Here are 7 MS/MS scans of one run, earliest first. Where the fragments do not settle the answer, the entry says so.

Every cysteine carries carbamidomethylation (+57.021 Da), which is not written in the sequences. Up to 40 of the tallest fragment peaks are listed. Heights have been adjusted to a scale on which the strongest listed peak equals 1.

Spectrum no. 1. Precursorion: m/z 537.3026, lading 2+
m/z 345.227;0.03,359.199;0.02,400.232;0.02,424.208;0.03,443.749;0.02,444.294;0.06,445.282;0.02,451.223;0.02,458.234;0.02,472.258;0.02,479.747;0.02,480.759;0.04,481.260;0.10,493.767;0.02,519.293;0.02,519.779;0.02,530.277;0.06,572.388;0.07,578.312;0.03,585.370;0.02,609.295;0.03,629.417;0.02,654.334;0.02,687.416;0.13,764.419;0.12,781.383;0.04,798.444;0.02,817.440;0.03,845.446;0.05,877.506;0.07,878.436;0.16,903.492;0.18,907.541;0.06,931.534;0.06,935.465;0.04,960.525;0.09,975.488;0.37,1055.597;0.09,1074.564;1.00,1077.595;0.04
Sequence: LGSEDKVLGR (confidence 0.99)
Mass error: +2.8 ppm; Source protein: Retinoic acid receptor responder protein 2 (RARRES2, Q99969); Protein's organism: Homo sapiens
Assigned peaks: 345.227 = y3 | 444.294 = y4 | 480.759 = y9(2+) | 572.388 = y5 | 687.416 = y6 | 798.444 = y7-H2O | 903.492 = y8 | 960.525 = y9

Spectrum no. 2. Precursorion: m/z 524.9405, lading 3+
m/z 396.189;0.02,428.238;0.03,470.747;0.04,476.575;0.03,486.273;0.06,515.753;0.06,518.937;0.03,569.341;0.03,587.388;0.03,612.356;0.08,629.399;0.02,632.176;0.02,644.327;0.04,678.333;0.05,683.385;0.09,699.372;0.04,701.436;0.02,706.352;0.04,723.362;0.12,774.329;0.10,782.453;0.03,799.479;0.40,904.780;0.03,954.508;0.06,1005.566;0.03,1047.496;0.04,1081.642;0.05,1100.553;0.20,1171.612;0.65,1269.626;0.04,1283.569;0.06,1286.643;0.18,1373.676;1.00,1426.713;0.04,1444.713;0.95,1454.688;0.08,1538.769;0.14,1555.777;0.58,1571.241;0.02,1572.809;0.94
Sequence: KASDAEGDVAALNRR (confidence 0.90)
Mass error: -1.2 ppm; Source protein: Isoform 2 of Tropomyosin alpha-4 chain (TPM4, P67936-2); Protein's organism: Homo sapiens
Assigned peaks: 428.238 = y3-NH3 | 486.273 = y9(2+) | 518.937 = p-H2O(3+) | 612.356 = y5-NH3 | 678.333 = y13-H2O(2+) | 774.329 = b8 | 954.508 = y9-NH3 | 1171.612 = y11 | 1269.626 = y12-NH3 | 1286.643 = y12 | 1373.676 = y13 | 1426.713 = y14-H2O | 1444.713 = y14 | 1572.809 = p

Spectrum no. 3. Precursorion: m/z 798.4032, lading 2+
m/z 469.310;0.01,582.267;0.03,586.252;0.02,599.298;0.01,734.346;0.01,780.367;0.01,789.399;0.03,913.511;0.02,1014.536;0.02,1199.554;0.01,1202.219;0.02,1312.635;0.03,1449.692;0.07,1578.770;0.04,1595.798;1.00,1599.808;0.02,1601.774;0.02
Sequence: FYRDPTAFGSGIHK (confidence 0.90)
Mass error: +1.6 ppm; Source protein: Hyaluronan and proteoglycan link protein 1 (HAPLN1, P10915); Protein's organism: Homo sapiens
Assigned peaks: 582.267 = b4 | 780.367 = b6 | 789.399 = p-H2O(2+) | 1014.536 = y10 | 1199.554 = b11 | 1312.635 = b12 | 1449.692 = b13 | 1595.798 = p

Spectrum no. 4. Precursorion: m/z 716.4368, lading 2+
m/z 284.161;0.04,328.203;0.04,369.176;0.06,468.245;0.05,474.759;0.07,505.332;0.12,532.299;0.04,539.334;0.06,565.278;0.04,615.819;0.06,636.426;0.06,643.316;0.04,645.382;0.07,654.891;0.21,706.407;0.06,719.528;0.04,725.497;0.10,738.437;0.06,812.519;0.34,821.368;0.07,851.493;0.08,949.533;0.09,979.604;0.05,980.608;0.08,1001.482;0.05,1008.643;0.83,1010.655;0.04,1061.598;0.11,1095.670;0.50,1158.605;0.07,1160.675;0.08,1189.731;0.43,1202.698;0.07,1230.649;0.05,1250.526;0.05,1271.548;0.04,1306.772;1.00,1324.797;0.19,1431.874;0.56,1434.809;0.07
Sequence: LEPLKLHVAGNLK (confidence 0.90)
Mass error: -1.3 ppm; Source protein: Apolipoprotein B-100 (APOB, P04114); Protein's organism: Homo sapiens
Assigned peaks: 738.437 = y7 | 851.493 = y8 | 979.604 = y9 | 1189.731 = y11 | 1431.874 = p

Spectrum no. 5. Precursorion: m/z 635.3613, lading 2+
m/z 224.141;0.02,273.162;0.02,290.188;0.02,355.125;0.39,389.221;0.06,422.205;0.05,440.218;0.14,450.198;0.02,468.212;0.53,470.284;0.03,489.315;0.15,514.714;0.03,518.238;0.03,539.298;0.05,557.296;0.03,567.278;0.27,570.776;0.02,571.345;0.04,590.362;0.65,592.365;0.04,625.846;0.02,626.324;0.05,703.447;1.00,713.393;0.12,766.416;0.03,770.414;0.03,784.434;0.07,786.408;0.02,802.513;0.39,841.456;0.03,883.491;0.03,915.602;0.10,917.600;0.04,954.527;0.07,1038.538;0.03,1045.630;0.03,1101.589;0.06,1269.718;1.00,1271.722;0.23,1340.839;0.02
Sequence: [Gln->pyro-Glu]-QGGELVITSVKR (confidence 0.90)
Mass error: -0.6 ppm; Source protein: Secreted frizzled-related protein 2 (SFRP2, Q96HF1); Protein's organism: Homo sapiens
Assigned peaks: 355.125 = b4 | 440.218 = a5 | 450.198 = b5-H2O | 468.212 = b5 | 489.315 = y4 | 539.298 = b11-H2O(2+) | 567.278 = b6 | 590.362 = y5 | 703.447 = y6 | 802.513 = y7 | 915.602 = y8 | 1269.718 = p

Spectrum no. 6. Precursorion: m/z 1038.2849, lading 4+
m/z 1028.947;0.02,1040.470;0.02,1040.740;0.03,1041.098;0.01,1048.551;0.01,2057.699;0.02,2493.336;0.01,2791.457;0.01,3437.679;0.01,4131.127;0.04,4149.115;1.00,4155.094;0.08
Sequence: ALVYQHSPSTYIDLAVDEHGLWAIHSGPGTHSHLVLTK (confidence 0.60) or none of these (confidence 0.40)
Assigned peaks: none

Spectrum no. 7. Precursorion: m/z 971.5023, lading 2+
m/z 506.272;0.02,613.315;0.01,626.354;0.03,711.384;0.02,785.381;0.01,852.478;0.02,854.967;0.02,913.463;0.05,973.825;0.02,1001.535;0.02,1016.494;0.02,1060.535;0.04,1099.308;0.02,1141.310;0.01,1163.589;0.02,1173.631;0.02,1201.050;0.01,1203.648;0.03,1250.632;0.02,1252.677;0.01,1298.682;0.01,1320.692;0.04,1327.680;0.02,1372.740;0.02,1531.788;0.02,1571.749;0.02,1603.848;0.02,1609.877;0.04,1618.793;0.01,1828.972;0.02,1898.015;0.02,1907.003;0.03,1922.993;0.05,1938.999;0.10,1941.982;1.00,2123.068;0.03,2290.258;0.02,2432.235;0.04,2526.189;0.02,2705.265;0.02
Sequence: HVSSPLASYFLSFPYAR (confidence 0.90)
Mass error: +6.0 ppm; Source protein: Phosphatidylinositol-glycan-specific phospholipase D (GPLD1, P80108); Protein's organism: Homo sapiens
Assigned peaks: 506.272 = y4 | 1163.589 = y9 | 1250.632 = y10 | 1531.788 = y13 | 1941.982 = p

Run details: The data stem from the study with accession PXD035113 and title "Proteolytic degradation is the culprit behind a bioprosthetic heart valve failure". The sample under study is from Homo sapiens. The peptides result from digestion with trypsin. Acquisition was done on maXis.